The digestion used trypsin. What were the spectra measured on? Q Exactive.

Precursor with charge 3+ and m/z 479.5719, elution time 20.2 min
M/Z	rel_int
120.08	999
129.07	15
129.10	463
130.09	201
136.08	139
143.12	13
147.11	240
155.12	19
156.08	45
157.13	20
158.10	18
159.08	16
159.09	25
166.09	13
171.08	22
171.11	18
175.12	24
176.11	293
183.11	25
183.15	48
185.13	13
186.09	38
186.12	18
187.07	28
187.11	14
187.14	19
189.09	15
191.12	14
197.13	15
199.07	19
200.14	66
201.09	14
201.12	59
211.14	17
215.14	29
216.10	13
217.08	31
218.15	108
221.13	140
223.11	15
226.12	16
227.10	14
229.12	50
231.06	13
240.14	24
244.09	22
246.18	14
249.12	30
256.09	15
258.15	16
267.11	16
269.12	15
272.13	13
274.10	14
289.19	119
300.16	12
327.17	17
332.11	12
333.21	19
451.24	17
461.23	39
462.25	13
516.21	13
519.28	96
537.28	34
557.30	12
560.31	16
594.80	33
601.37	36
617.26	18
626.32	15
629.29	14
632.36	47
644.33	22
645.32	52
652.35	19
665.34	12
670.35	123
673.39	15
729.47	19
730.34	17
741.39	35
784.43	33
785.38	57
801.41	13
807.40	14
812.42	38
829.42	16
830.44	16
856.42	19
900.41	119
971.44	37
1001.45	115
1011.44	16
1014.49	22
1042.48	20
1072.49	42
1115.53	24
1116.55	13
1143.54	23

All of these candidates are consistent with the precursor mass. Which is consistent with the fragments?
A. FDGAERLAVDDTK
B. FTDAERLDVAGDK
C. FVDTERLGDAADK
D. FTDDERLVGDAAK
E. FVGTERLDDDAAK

Answer: D (FTDDERLVGDAAK). Count of matched b and y ions: 2 for A, 5 for B, 2 for C, 10 for D and 4 for E.

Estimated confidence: very strong, 99%
Annotated peaks: imm. F 120.08; y1-H2O 129.10; y1-NH3 130.09; y1 147.11; int DA-CO 159.08; int DA 187.07; int TD-CO 189.09; int TD-H2O 199.07; y2-H2O 200.14; y2-NH3 201.12; int TD 217.08; y2 218.15; a2 221.13; int DD 231.06; int GDA 244.09; b2 249.12; int VGD 272.13; y3 289.19; int TDD 332.11; y5 461.23; int DDER 516.21; y10++ 537.28; y6 560.31; y11++ 594.80; y12++ 645.32; y7 673.39